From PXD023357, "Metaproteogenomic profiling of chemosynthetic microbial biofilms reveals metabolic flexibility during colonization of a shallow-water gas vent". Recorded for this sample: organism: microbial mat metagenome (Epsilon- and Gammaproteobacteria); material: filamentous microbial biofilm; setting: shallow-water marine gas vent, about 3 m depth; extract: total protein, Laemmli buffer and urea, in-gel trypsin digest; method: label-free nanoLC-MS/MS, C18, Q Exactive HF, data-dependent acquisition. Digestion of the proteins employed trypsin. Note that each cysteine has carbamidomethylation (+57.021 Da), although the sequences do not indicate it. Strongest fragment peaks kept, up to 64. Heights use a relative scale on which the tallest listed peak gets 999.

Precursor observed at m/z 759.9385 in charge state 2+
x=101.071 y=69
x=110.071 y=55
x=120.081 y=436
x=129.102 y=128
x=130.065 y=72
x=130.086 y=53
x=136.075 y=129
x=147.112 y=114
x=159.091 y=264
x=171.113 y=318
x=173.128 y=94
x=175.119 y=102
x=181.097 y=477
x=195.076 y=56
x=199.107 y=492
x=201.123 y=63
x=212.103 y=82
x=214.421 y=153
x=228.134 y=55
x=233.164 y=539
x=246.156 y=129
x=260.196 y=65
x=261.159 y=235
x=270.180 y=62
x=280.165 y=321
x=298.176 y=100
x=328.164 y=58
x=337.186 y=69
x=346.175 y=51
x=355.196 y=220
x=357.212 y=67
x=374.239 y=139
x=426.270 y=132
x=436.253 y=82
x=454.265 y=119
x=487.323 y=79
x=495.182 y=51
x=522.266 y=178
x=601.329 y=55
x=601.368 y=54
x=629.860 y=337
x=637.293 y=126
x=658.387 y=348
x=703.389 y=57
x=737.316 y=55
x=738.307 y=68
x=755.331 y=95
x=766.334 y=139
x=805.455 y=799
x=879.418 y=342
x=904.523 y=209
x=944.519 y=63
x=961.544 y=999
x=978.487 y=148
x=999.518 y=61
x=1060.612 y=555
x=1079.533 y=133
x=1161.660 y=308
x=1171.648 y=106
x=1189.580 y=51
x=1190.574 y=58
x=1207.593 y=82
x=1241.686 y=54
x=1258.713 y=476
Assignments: 147.112: y1, 260.196: y2, 374.239: y3, 487.323: y4, 601.368: y5, 658.387: y6, 805.455: y7, 904.523: y8, 961.544: y9, 1060.612: y10, 1161.660: y11, 1258.713: y12, 629.860: y12^2, 703.389: y13^2, 261.159: b2, 129.102: y1-H2O, 130.086: y1-NH3, 357.212: y3-NH3, 944.519: y9-NH3, 233.164: a2, 171.113: int. PT-CO, 173.128: int. TV-CO, 181.097: int. PT-H2O, 199.107: int. PT, 201.123: int. TV, 228.134: int. NL, 280.165: int. PTV-H2O, 298.176: int. PTV, 328.164: int. FPT-H2O, 346.175: int. FPT, 355.196: int. PTVG, 454.265: int. PTVGV, 601.329: int. PTVGVF, 120.081: Imm-F
Ranking:
* IFPTVGVFGNLNLK (firm, 99%)
Modifications: none | Molecular formula: C73H115N17O18 | Error: +1.2 ppm | Bond coverage: 13 of 13 | Measured neutral mass: 1517.862 Da | Residues the ladder does not order: none